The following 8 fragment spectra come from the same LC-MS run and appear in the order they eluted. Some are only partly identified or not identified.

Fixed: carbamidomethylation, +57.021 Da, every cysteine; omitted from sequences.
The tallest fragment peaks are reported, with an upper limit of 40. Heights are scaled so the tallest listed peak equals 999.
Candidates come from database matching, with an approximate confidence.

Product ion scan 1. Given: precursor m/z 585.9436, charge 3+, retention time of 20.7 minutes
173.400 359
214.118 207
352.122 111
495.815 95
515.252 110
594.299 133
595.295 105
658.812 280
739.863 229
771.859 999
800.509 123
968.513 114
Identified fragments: 214.12: b2, 594.30: y5, 658.81: y12++, 771.86: y14++
Top candidate: VNPEHGPM[Oxidation]NGISTCVK - low, 60%; or another sequence or form - low, 40%
Measured neutral mass: 1754.809 Da

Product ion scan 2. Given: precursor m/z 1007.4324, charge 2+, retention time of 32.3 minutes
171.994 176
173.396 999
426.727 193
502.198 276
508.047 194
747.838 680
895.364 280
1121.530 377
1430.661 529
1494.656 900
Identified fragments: 502.20: b5-H2O, 747.84: y12++, 895.36: y7, 1121.53: y9, 1430.66: y12-CH4SO, 1494.66: y12
Top candidate: ETGMTPM[Oxidation]EILCSESQER - low, 60%; or another sequence or form - low, 40%
Measured neutral mass: 2012.850 Da

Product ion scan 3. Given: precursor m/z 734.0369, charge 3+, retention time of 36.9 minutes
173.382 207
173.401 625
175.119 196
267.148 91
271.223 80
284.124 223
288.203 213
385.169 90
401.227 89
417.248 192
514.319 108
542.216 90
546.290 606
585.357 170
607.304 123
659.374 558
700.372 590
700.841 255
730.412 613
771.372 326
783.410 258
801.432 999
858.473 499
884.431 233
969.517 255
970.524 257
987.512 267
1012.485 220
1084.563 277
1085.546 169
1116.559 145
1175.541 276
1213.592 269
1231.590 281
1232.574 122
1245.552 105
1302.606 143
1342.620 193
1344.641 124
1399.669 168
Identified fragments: 175.12: y1, 284.12: int. PAD, 288.20: y2, 417.25: y3, 514.32: b4, 546.29: y4, 585.36: b5, 607.30: b11++, 659.37: y5, 730.41: y6, 771.37: b14++, 783.41: b7-H2O, 801.43: b7, 858.47: y7, 969.52: b9, 970.52: b9 isotope, 987.51: y8, 1084.56: b10, 1116.56: y9, 1213.59: b11, 1231.59: y10, 1302.61: y11, 1342.62: b12, 1399.67: y12
Top candidate: RMILADTPADEEQALEELR - very high, 99%
Bonds covered: 14 of 18 | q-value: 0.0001 | Protein match: Pyruvate, phosphate dikinase (ppdK, A0A0D8FS54) | Measured neutral mass: 2199.089 Da | Stretches of unproven order: R1-L4, D6-T7

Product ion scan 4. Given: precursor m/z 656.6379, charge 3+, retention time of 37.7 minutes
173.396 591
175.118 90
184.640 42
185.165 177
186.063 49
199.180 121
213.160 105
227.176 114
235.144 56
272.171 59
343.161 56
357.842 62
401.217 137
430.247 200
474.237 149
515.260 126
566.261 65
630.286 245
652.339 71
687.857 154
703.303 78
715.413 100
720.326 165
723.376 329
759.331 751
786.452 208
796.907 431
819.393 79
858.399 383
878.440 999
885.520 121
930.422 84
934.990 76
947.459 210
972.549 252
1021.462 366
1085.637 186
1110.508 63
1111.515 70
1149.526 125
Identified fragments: 175.12: y1, 343.16: int. NEV, 401.22: y3, 515.26: y4, 566.26: y9-H2O++, 630.29: y5, 703.30: b6-NH3, 720.33: b6, 759.33: y6, 819.39: b7, 858.40: y7, 930.42: b8-NH3, 947.46: b8, 1021.46: y8, 1110.51: b9, 1111.52: b9 isotope, 1149.53: y9
Top candidate: TDLFNEVQYVEDNPER - very high, 99%
Bonds covered: 9 of 15 | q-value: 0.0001 | Protein match: Tryptophan--tRNA ligase (trpS, A0A0D8FX80) | Measured neutral mass: 1966.892 Da | Stretches of unproven order: T1-E6, P14-E15

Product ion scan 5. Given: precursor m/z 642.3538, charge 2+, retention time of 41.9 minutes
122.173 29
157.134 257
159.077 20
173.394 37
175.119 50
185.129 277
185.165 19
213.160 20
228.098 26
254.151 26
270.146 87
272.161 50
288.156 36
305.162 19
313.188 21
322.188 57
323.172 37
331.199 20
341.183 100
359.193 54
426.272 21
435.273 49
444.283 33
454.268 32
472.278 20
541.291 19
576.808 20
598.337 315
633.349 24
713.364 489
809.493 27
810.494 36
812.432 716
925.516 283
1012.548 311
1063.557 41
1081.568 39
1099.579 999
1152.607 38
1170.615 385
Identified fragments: 157.13: a2, 159.08: int. AS, 175.12: y1, 185.13: b2, 185.17: int. LV-CO, 213.16: int. LV, 254.15: b3-H2O, 270.15: int. SSL-H2O, 272.16: b3, 288.16: int. SSL, 305.16: y2-NH3, 322.19: y2, 331.20: a4, 341.18: b4-H2O, 359.19: b4, 435.27: y3, 444.28: a5, 454.27: b5-H2O, 472.28: b5, 541.29: y9-H2O++, 576.81: y10-H2O++, 598.34: y4, 633.35: p-H2O++, 713.36: y5, 812.43: y6, 925.52: y7, 1012.55: y8, 1081.57: y9-H2O, 1099.58: y9, 1152.61: y10-H2O, 1170.62: y10
Top candidate: IASSLVDYIFR - very high, 99%
Bonds covered: 10 of 10 | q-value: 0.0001 | Protein match: Vitamin B12-dependent ribonucleotide reductase (nrdJ, A0A0D8FYV7) | Measured neutral mass: 1282.693 Da | Stretches of unproven order: none

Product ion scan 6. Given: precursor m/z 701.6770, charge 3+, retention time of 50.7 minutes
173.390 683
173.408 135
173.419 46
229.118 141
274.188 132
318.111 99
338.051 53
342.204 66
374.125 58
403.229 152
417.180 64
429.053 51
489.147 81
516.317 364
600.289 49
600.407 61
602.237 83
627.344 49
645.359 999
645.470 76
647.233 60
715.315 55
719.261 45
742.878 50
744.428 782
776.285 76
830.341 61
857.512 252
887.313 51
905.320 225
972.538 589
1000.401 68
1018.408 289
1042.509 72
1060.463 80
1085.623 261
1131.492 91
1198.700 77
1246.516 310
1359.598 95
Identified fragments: 229.12: int. LD, 274.19: y2, 318.11: b3, 342.20: int. LLD, 403.23: y3, 417.18: b4, 489.15: int. DDEE, 516.32: y4, 627.34: y5-H2O, 645.36: y5, 647.23: b6, 744.43: y6, 776.29: b7, 857.51: y7, 887.31: b8-H2O, 905.32: b8, 972.54: y8, 1000.40: b9-H2O, 1018.41: b9, 1085.62: y9, 1131.49: b10, 1198.70: y10, 1246.52: b11, 1359.60: b12
Top candidate: ADMVDDEELLDLVELEVR - very high, 99%
Bonds covered: 13 of 17 | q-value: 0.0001 | Protein match: Elongation factor Tu (tuf, A0A0D8FWX0) | Measured neutral mass: 2102.009 Da | Stretches of unproven order: A1-M3, V17-R18

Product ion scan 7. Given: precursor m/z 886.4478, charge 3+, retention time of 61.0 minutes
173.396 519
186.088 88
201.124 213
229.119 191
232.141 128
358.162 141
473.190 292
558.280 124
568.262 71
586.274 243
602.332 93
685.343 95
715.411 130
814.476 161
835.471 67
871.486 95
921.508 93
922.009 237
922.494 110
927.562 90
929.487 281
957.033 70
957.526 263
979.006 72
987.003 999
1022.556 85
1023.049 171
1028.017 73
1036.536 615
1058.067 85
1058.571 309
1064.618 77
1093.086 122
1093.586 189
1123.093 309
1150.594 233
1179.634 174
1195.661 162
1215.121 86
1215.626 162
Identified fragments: 201.12: a2, 229.12: b2, 232.14: y2, 358.16: b3, 473.19: b4, 558.28: a5, 568.26: b5-H2O, 586.27: b5, 602.33: y6, 685.34: b6, 715.41: y7, 814.48: y8, 927.56: y9, 929.49: y17++, 987.00: y18++, 1028.02: y19-NH3++, 1036.54: y19++, 1064.62: y10, 1093.09: y20++, 1093.59: y20++ isotope, 1150.59: y21++, 1195.66: y11, 1215.12: y22++, 1215.63: y22++ isotope
Top candidate: DLEDLVDSSNNFIMHIVILAADGR - very high, 99%
Bonds covered: 13 of 23 | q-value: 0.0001 | Protein match: N(4)-(Beta-N-acetylglucosaminyl)-L-asparaginase (FEAC_28500, A0A0D8FQ55) | Measured neutral mass: 2656.322 Da | Stretches of unproven order: D1-L2, S8-I13, L19-D22, G23-R24

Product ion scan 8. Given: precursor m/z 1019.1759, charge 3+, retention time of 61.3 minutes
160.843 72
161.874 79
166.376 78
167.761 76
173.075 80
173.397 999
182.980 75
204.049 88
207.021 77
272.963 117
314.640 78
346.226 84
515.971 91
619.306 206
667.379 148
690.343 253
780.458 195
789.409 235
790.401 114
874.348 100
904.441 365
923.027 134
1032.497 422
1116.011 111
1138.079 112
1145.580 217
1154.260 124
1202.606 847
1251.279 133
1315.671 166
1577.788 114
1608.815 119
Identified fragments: 619.31: y5, 667.38: b7, 690.34: y6, 780.46: b8, 789.41: y7, 904.44: y8, 1032.50: y9, 1145.58: y10, 1202.61: y11, 1315.67: y12, 1577.79: b15
Top candidate: VNPGSVILSGVMM[Oxidation]FEYLGLQDVADDITR - low, 45%; or VNPGSVILSGVM[Oxidation]MFEYLGLQDVADDITR - low, 45%
The peaks do not settle the modification site.
Protein match: Isocitrate dehydrogenase [NADP] (icd2, A0A0D8FUQ2) | Measured neutral mass: 3054.506 Da

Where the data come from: The biological source of the sample is Ferrimicrobium acidiphilum DSM 19497. Conditions of this sample: run type: fraction series; strain: DSM 19497; material: cells; fraction: basic reverse phase fraction 05. Digestion was done with trypsin. Mass spectrometer: Orbitrap Fusion. Fragmentation method: HCD.